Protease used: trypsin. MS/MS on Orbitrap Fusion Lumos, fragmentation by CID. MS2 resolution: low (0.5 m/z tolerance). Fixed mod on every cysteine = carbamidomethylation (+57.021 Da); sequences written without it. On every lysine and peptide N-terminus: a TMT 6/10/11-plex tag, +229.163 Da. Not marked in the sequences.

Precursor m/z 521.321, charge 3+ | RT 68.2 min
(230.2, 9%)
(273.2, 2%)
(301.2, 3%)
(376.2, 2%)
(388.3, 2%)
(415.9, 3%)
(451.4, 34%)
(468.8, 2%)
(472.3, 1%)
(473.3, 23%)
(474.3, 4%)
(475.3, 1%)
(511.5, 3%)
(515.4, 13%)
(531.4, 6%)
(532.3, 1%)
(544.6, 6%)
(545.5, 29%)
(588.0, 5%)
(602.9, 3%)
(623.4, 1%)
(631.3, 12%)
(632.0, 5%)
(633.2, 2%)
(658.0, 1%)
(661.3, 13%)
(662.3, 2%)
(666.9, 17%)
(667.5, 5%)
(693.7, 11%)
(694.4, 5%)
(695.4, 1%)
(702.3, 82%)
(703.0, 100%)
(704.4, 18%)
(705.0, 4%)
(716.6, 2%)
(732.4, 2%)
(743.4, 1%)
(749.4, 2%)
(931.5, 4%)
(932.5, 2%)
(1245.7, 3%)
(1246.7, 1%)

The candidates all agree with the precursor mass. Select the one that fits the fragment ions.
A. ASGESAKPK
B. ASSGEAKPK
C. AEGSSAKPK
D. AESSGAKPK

ASSGEAKPK, labeled B.

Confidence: high
Explained peaks: 301.2 [b1]; 376.2 [y1]; 388.3 [b2]; 451.4 [y4++]; 473.3 [y2]; 474.3 [y2 13C]; 515.4 [precursor-H2O+++]; 544.6 [y6++]; 545.5 [b7++]; 588.0 [y7++]; 631.3 [y8++]; 661.3 [b5]; 662.3 [b5 13C]; 704.4 [a6]; 732.4 [b6]